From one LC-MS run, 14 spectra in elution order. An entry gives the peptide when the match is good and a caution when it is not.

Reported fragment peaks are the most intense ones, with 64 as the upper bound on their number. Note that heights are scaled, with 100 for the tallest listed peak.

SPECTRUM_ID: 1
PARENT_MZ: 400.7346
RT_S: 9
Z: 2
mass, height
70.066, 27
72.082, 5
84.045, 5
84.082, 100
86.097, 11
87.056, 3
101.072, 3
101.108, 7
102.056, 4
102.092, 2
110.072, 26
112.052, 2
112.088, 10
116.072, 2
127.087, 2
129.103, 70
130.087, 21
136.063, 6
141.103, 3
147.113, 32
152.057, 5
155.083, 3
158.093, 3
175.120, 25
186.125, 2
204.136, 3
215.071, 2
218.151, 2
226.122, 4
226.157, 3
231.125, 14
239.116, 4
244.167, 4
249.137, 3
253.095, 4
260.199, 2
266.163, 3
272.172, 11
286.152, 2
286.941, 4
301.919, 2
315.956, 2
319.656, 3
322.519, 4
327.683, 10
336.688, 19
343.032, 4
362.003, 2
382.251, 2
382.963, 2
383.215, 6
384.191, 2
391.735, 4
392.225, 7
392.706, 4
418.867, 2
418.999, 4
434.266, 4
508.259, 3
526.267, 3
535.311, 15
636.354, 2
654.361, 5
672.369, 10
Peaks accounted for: 147.113 y1 +K, 260.199 y2 +L, 434.266 y4 +SS, 535.311 y5 +T, 672.369 y6 +H, 336.688 y6^2, 266.163 b2 +KH, 654.361 b6, 327.683 b6^2, 129.103 y1-H2O, 130.087 y1-NH3, 249.137 b2-NH3, 636.354 b6-H2O, 101.108 a1, 391.735 precursor-H2O^2, 392.225 precursor-NH3^2, 84.082 imm(K-NH3), 86.097 imm(L/I), 110.072 imm(H)
Best candidate: KHTSSLK
P(correct): 0.95
Mods: none
Monoisotopic mass: 799.4552 Da
Precursor error: -0.7 ppm
Matched intensity: 62%
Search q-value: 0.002
From protein: Delta-1-pyrroline-5-carboxylate dehydrogenase, mitochondrial (ALDH4A1, P30038)
Taxon: Homo sapiens
Measured neutral mass: 799.455 Da
Residues whose order the peaks leave open: none

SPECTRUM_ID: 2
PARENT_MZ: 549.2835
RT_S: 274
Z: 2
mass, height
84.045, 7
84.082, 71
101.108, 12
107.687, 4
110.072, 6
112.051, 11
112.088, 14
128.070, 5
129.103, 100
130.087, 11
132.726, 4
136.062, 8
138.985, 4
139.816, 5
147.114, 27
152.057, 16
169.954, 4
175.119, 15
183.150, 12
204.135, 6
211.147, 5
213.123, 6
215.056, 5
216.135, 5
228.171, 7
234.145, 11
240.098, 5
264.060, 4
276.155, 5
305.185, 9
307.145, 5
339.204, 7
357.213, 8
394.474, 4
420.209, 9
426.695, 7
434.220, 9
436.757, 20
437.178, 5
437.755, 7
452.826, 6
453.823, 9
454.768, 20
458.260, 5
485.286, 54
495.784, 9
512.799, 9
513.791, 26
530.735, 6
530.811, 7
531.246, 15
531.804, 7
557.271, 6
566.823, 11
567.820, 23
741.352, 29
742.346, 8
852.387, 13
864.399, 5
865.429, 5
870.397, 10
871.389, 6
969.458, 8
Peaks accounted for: 147.114 y1 +K, 234.145 y2 +S, 305.185 y3 +A, 420.209 y4 +D, 557.271 y5 +H, 741.352 y7 +PS, 870.397 y8 +E, 969.458 y9 +V, 228.171 b2 +KV, 357.213 b3 +E, 129.103 y1-H2O, 130.087 y1-NH3, 216.135 y2-H2O, 852.387 y8-H2O, 426.695 y8-H2O^2, 211.147 b2-NH3, 339.204 b3-H2O, 101.108 a1, 437.178 int. PSHD, 84.045 imm(E-H2O), 84.082 imm(K-NH3), 110.072 imm(H)
Best candidate: KVEPSHDASK
P(correct): 0.99
Mods: none
Monoisotopic mass: 1096.5513 Da
Precursor error: +1.1 ppm
Matched intensity: 48%
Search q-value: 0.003
From protein: Filamin-A (FLNA, P21333)
Taxon: Homo sapiens
Measured neutral mass: 1096.552 Da
Residues whose order the peaks leave open: P4-S5

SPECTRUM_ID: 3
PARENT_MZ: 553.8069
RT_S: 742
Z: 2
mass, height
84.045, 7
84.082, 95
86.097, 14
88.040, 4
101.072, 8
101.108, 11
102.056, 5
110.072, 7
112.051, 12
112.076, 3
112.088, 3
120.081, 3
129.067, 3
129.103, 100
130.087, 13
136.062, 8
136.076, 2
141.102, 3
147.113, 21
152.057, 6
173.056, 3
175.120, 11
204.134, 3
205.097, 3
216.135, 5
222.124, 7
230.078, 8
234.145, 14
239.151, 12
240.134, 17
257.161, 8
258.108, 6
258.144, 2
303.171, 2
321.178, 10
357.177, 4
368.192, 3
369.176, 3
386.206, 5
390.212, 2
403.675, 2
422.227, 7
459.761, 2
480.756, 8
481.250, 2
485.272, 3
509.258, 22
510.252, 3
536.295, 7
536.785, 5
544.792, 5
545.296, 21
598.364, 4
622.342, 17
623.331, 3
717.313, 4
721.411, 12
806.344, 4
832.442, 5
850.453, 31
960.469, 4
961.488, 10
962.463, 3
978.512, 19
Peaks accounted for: 147.113 y1 +K, 234.145 y2 +S, 321.178 y3 +S, 422.227 y4 +T, 509.258 y5 +S, 622.342 y6 +I, 721.411 y7 +V, 850.453 y8 +E, 978.512 y9 +Q, 257.161 b2 +KQ, 386.206 b3 +E, 485.272 b4 +V, 480.756 b9^2, 129.103 y1-H2O, 130.087 y1-NH3, 216.135 y2-H2O, 832.442 y8-H2O, 961.488 y9-NH3, 481.250 y9-NH3^2, 239.151 b2-H2O, 240.134 b2-NH3, 368.192 b3-H2O, 369.176 b3-NH3, 101.108 a1, 545.296 precursor-NH3^2, 258.108 int. QE, 357.177 int. QEV, 84.045 imm(E-H2O), 84.082 imm(K-NH3), 86.097 imm(L/I), 101.072 imm(Q), 102.056 imm(E)
Best candidate: KQEVISTSSK
P(correct): 0.99
Mods: none
Monoisotopic mass: 1105.5979 Da
Precursor error: +1.2 ppm
Matched intensity: 79%
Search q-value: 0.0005
From protein: Small ribosomal subunit protein RACK1 (RACK1, P63244)
Taxon: Homo sapiens
Measured neutral mass: 1105.599 Da
Residues whose order the peaks leave open: none

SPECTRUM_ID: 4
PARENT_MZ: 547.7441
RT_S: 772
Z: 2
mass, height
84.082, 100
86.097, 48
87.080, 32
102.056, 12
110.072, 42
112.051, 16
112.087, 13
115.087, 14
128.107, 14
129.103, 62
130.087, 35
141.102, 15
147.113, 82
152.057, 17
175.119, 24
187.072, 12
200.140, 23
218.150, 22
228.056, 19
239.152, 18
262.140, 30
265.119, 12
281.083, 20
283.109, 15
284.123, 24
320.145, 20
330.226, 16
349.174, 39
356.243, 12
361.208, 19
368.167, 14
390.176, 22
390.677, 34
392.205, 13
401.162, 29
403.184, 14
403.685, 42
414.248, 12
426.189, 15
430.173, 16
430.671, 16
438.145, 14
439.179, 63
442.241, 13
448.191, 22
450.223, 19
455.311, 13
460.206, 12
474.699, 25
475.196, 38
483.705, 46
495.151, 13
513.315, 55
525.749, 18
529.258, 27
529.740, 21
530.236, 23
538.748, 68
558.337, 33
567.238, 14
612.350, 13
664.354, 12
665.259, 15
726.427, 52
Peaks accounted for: 147.113 y1 +K, 218.150 y2 +A, 495.151 b4, 665.259 b6 +VA, 439.179 b8^2 +PD, 474.699 b9^2 +A, 129.103 y1-H2O, 130.087 y1-NH3, 200.140 y2-H2O, 239.152 b2-NH3, 430.173 b8-H2O^2, 538.748 precursor-H2O^2, 284.123 int. APD, 84.082 imm(K-NH3), 112.087 imm(R-NH3), 430.671 b8-H2O^2+i
Best candidate: VRGEVAPDAK + an iron(III) ion in place of three protons (+52.911 Da) (site open)
P(correct): 0.40
Measured neutral mass: 1093.474 Da

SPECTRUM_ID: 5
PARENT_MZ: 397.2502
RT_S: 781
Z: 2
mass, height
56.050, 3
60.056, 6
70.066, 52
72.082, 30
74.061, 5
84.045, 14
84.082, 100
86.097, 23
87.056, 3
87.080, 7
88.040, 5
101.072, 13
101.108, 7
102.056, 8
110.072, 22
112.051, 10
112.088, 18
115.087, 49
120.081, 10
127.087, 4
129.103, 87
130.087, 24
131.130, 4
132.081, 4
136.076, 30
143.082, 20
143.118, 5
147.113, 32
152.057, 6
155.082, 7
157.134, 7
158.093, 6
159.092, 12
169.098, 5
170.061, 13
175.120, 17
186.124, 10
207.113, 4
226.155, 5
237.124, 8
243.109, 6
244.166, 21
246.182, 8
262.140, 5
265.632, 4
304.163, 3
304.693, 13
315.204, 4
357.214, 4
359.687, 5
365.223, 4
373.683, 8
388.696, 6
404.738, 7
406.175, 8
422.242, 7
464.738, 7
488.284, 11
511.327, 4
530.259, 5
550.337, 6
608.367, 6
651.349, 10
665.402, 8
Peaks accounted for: 147.113 y1 +K, 244.166 y2 +P, 315.204 y3 +A, 511.327 y5 +PV, 304.693 y6^2 +P, 665.402 y7 +G, 186.124 b2 +KG, 550.337 b6, 129.103 y1-H2O, 130.087 y1-NH3, 226.155 y2-H2O, 169.098 b2-NH3, 101.108 a1, 365.223 int. PPVA, 70.066 imm(P), 72.082 imm(V), 84.082 imm(K-NH3)
Best candidate: KGPPVAPK
P(correct): 0.99
Mods: none
Monoisotopic mass: 792.4858 Da
Precursor error: +0.1 ppm
Matched intensity: 48%
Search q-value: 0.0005
From protein: Pro-interleukin-16 (IL16, Q14005)
Taxon: Homo sapiens
Measured neutral mass: 792.486 Da
Residues whose order the peaks leave open: P4-V5

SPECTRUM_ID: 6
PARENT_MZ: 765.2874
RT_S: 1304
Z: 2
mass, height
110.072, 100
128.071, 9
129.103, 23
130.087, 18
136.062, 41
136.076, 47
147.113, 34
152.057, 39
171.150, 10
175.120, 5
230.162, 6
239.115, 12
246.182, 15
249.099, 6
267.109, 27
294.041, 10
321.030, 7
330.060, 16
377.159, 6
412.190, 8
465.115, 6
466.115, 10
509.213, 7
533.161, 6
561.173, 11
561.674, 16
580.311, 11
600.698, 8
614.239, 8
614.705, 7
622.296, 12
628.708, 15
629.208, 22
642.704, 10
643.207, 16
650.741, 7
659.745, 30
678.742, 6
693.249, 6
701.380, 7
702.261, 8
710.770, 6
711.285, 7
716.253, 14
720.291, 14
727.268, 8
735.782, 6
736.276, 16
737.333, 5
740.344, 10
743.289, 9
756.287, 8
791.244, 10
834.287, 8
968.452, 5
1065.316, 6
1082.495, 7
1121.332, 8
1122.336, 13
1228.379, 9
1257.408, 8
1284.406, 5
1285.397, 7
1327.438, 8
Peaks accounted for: 147.113 y1 +K, 246.182 y2 +V, 580.311 y6, 740.344 y7 +C[+57.0215], 267.109 b2 +HE, 509.213 b4 +QN, 622.296 b5 +I, 1121.332 b10, 561.173 b10^2, 1284.406 b11 +Y, 642.704 b11^2, 129.103 y1-H2O, 130.087 y1-NH3, 249.099 b2-H2O, 377.159 b3-H2O, 239.115 a2, 756.287 precursor-H2O^2, 110.072 imm(H), 136.076 imm(Y)
Best candidate: HEQNIDC[+57.0215]GGGYVK plus an iron(III) ion in place of three protons (+52.911 Da), site not determined
P(correct): 0.90
From protein: Calreticulin (CALR, P27797)
Taxon: Homo sapiens
Measured neutral mass: 1528.560 Da

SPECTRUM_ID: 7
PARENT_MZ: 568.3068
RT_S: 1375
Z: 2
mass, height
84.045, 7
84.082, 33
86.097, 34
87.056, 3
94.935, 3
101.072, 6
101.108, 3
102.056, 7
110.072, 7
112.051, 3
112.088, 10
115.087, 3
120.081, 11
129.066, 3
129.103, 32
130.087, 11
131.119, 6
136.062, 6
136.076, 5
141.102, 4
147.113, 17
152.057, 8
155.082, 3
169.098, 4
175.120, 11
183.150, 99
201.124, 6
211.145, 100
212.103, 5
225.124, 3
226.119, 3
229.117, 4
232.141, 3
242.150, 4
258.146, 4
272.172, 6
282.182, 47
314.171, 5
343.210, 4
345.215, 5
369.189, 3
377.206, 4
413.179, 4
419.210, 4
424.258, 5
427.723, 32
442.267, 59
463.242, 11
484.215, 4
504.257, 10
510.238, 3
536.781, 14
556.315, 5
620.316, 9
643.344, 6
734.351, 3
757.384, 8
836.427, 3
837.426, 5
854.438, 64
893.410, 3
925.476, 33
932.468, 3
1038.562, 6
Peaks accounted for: 147.113 y1 +K, 345.215 y3 +PT, 442.267 y4 +P, 556.315 y5 +N, 643.344 y6 +S, 757.384 y7 +N, 854.438 y8 +P, 427.723 y8^2, 925.476 y9 +A, 463.242 y9^2, 1038.562 y10 +L, 211.145 b2 +PL, 282.182 b3 +A, 129.103 y1-H2O, 130.087 y1-NH3, 424.258 y4-H2O, 836.427 y8-H2O, 419.210 y8-NH3^2, 183.150 a2, 141.102 int. AP-CO, 169.098 int. AP, 212.103 int. PN, 413.179 int. PNSN, 84.082 imm(K-NH3), 86.097 imm(L/I), 87.056 imm(N), 101.108 imm(K)
Best candidate: PLAPNSNPPTK
P(correct): 0.99
Mods: none
Monoisotopic mass: 1134.6033 Da
Precursor error: -3.8 ppm
Matched intensity: 76%
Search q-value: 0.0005
From protein: Zinc finger E-box-binding homeobox 2 (ZEB2, O60315)
Taxon: Homo sapiens
Measured neutral mass: 1134.599 Da
Residues whose order the peaks leave open: P9-T10

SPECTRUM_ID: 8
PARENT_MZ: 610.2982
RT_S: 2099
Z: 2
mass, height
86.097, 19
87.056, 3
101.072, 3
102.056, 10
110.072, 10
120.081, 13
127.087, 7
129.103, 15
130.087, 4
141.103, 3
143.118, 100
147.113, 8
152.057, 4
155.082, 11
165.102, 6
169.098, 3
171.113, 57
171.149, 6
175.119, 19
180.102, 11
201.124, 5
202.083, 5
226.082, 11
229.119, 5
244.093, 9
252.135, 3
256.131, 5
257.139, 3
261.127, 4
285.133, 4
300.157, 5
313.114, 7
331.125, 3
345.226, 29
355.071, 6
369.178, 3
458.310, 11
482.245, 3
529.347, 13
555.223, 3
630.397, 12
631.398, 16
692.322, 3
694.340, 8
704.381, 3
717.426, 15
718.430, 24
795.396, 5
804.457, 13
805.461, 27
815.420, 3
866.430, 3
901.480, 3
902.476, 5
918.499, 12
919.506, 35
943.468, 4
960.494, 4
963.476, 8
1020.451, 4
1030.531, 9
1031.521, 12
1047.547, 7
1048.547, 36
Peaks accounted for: 147.113 y1 +K, 694.340 y6, 795.396 y7 +T, 866.430 y8 +A, 963.476 y9 +P, 482.245 y9^2, 155.082 b2 +GP, 256.131 b3 +T, 129.103 y1-H2O, 130.087 y1-NH3, 127.087 a2, 102.056 imm(E), 120.081 imm(F)
Best candidate: GPTPATPESFSK with an M+1 precursor
P(correct): 0.65
Measured neutral mass: 1218.582 Da (M+1 peak)

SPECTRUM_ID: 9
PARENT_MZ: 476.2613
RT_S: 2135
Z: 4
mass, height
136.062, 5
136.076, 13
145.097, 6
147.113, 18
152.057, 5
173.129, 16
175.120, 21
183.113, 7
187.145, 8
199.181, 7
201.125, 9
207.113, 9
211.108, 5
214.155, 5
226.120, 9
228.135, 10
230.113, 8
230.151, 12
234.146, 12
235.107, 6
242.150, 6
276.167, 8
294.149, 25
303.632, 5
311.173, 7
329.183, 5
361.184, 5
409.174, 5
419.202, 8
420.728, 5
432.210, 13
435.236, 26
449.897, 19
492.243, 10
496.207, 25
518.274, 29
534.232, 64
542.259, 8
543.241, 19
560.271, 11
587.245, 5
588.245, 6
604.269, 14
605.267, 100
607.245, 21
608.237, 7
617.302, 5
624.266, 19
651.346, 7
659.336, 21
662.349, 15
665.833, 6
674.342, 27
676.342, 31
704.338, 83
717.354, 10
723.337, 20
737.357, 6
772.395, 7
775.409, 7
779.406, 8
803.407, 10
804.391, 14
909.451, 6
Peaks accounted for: 147.113 y1 +K, 234.146 y2 +S, 772.395 y7, 909.451 y8 +H, 674.342 y12^2, 449.897 y12^3, 201.125 b2 +VT, 329.183 b3 +Q, 617.302 y11-NH3^2, 665.833 y12-NH3^2, 183.113 b2-H2O, 311.173 b3-H2O, 173.129 a2
Best candidate: VTQLLPQNVHSHNSISK
P(correct): 0.85
Mods: none
Monoisotopic mass: 1901.0119 Da
Precursor error: +2.2 ppm
Matched intensity: 15%
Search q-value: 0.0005
From protein: Transcription termination factor 2 (TTF2, Q9UNY4)
Taxon: Homo sapiens
Measured neutral mass: 1901.016 Da
Residues whose order the peaks leave open: V1-T2, P6-V9, S11-I15

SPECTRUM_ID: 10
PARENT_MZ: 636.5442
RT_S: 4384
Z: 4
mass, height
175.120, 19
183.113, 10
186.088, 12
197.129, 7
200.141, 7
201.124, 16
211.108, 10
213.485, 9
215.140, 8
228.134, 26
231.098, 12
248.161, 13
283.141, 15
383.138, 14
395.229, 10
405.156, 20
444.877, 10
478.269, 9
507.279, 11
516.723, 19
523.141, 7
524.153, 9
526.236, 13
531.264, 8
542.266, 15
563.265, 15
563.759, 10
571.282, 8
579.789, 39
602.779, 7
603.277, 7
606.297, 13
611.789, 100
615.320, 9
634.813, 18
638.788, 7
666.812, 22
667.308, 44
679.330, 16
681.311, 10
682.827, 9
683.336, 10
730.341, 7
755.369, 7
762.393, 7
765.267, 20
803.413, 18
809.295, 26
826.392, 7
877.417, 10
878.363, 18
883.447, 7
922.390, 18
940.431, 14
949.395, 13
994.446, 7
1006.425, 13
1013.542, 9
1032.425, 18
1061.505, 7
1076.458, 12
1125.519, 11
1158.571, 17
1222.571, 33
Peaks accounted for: 248.161 y2 +TK, 395.229 y3 +F, 542.266 y4 +M[+15.9949], 679.330 y5 +H, 826.392 y6 +F, 940.431 y7 +N, 1125.519 y9 +GQ, 563.265 y9^2, 1222.571 y10 +P, 611.789 y10^2, 228.134 b2 +LN, 809.295 b7, 922.390 b8 +L, 478.269 y4-CH4SO, 762.393 y6-CH4SO, 526.236 y8-NH3^2, 531.264 y9-CH4SO^2, 1158.571 y10-CH4SO, 579.789 y10-CH4SO^2, 602.779 y10-H2O^2, 603.277 y10-NH3^2, 666.812 y11-H2O^2, 667.308 y11-NH3^2, 211.108 b2-NH3, 1076.458 b10-H2O, 200.141 a2, 183.113 int. TV-H2O, 186.088 int. NA, 201.124 int. TV, 283.141 int. QPG, 681.311 int. PGQNFH
Best candidate: LNATNIELATVQPGQNFHM[+15.9949]FTK and an iron(III) ion in place of three protons (+52.911 Da), position not fixed by the fragments
P(correct): 0.90
From protein: Proteasome subunit alpha type-5 (PSMA5, P28066)
Taxon: Homo sapiens
Measured neutral mass: 2542.148 Da

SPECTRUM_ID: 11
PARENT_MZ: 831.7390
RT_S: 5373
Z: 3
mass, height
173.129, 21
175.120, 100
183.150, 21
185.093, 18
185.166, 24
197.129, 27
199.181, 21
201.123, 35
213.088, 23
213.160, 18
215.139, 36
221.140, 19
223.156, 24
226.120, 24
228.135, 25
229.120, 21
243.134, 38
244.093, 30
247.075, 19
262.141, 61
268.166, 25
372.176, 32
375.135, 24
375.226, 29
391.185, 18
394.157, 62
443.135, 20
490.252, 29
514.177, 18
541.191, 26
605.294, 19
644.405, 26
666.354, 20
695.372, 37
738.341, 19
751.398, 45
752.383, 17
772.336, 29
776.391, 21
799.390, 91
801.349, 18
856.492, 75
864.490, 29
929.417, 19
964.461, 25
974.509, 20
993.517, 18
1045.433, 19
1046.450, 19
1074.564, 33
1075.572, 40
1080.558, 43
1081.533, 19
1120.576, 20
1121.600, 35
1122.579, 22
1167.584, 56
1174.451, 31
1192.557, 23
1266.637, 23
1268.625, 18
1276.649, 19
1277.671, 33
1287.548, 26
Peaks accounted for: 175.120 y1 +R, 751.398 y5, 864.490 y6 +I, 993.517 y7 +E, 1080.558 y8 +S, 1167.584 y9 +S, 1266.637 y10 +V, 695.372 b6, 1081.533 b10-NH3, 183.150 a2
Best candidate: PLEQQVSTNTEVSSEIYQWVR
P(correct): 0.90
Mods: none
Monoisotopic mass: 2492.2183 Da
Precursor error: -9.3 ppm
Matched intensity: 21%
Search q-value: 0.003
From protein: DNA-binding protein SATB1 (SATB1, Q01826)
Taxon: Homo sapiens
Measured neutral mass: 2492.195 Da
Residues whose order the peaks leave open: P1-V6, S7-E11, Y17-V20

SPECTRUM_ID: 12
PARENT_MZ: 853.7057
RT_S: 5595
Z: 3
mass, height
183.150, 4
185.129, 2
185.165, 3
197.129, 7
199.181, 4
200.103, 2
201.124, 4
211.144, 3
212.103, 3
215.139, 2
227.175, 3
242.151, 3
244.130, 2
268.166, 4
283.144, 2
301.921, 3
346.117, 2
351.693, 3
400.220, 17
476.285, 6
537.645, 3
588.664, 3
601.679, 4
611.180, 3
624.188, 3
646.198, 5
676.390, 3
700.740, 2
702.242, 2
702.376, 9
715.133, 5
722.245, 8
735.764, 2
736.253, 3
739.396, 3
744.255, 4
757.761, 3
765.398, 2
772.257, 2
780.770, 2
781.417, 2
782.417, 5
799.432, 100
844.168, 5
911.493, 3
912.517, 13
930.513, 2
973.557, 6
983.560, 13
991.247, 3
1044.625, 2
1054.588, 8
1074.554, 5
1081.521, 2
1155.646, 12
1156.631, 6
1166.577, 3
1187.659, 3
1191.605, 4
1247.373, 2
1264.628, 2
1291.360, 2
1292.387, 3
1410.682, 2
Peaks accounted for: 476.285 y4, 702.376 y6 +PE, 351.693 y6^2, 799.432 y7 +P, 400.220 y7^2, 912.517 y8 +I, 983.560 y9 +A, 1054.588 y10 +A, 1155.646 y11 +T, 346.117 b3 +ANC[+57.0215], 715.133 b6 +SD[+52.9115]N, 844.168 b7 +E, 991.247 b8 +F, 781.417 y7-H2O, 782.417 y7-NH3, 183.150 int. IP-CO, 185.129 int. AL, 197.129 int. LT-H2O, 200.103 int. QA, 201.124 int. SL, 211.144 int. IP, 215.139 int. LT, 244.130 int. TAA
Best candidate: ANC[+57.0215]SDNEFTQALTAAIPPESLTR with an iron(III) ion in place of three protons (+52.911 Da) (unlocalised)
P(correct): 0.90
From protein: MICOS complex subunit MIC60 (IMMT, Q16891)
Taxon: Homo sapiens
Measured neutral mass: 2558.095 Da

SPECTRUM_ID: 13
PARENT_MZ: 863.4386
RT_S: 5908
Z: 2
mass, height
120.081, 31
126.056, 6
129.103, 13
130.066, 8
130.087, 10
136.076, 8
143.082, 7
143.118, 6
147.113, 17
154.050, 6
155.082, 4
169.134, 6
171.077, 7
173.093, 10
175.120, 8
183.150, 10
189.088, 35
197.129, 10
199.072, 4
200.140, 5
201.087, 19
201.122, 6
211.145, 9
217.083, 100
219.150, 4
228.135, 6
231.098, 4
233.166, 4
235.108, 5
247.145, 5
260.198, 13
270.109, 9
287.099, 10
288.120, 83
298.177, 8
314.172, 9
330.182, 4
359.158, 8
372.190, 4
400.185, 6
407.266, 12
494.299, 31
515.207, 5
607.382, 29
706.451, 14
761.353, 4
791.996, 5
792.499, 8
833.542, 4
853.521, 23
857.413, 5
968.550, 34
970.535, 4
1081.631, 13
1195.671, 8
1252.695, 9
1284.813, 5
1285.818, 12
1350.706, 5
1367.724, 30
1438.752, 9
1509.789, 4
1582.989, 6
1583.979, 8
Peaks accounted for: 147.113 y1 +K, 260.198 y2 +L, 407.266 y3 +F, 494.299 y4 +S, 607.382 y5 +L, 706.451 y6 +V, 853.521 y7 +F, 968.550 y8 +D, 1081.631 y9 +L, 1195.671 y10 +N, 1252.695 y11 +G, 1367.724 y12 +N[+0.9840], 1438.752 y13 +A, 1509.789 y14 +A, 217.083 b2 +SE, 288.120 b3 +A, 359.158 b4 +A, 129.103 y1-H2O, 130.087 y1-NH3, 1350.706 y12-NH3, 199.072 b2-H2O, 270.109 b3-H2O, 189.088 a2, 143.082 int. AA, 173.093 int. EA-CO, 200.140 int. NL-CO, 201.087 int. EA, 201.122 int. LS, 219.150 int. FV-CO, 228.135 int. NL, 235.108 int. SF, 247.145 int. FV, 287.099 int. N[+0.9840]GN, 400.185 int. N[+0.9840]GNL, 120.081 imm(F)
Best candidate: SEAAN[+0.9840]GNLDFVLSFLK
P(correct): 0.99
Mods: deamidation on N5
Monoisotopic mass: 1724.8621 Da
Precursor error: +0.3 ppm
Matched intensity: 77%
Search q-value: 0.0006
From protein: Leucine-rich PPR motif-containing protein, mitochondrial (LRPPRC, P42704)
Taxon: Homo sapiens
Measured neutral mass: 1724.863 Da
Residues whose order the peaks leave open: S1-E2

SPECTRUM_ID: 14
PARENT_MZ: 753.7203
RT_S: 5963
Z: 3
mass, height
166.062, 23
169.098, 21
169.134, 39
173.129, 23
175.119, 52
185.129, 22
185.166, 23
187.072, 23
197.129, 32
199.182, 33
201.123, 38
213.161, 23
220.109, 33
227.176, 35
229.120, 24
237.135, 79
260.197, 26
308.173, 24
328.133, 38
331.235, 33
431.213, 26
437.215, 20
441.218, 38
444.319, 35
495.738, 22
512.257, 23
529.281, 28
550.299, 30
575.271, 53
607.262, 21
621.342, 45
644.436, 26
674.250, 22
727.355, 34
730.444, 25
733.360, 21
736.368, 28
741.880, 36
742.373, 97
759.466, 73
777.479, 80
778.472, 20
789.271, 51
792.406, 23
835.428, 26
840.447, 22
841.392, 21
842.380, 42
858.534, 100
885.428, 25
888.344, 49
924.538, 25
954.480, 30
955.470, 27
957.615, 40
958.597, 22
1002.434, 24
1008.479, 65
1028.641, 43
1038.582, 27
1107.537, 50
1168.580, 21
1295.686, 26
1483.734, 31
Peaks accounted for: 260.197 y2 +IK, 331.235 y3 +A, 444.319 y4 +L, 644.436 y6 +SI, 759.466 y7 +D, 858.534 y8 +V, 1028.641 y10 +AV, 237.135 b2 +VH, 308.173 b3 +A, 437.215 b4 +E, 550.299 b5 +L, 621.342 b6 +A, 789.271 b7 +D[+52.9115], 888.344 b8 +V, 607.262 b11-H2O^2
Best candidate: VHAELADVLTEAVVDSILAIK with an iron(III) ion in place of three protons (+52.911 Da); the site is not settled
P(correct): 0.90
From protein: T-complex protein 1 subunit zeta (CCT6A, P40227)
Taxon: Homo sapiens
Measured neutral mass: 2258.139 Da

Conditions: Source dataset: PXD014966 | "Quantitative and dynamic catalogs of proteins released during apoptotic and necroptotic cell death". Material from Homo sapiens was analysed. The sample: treatment: vehicle (DMSO); time: 7 h; method: label-free. Proteolysis: trypsin. The fragmentation method was HCD.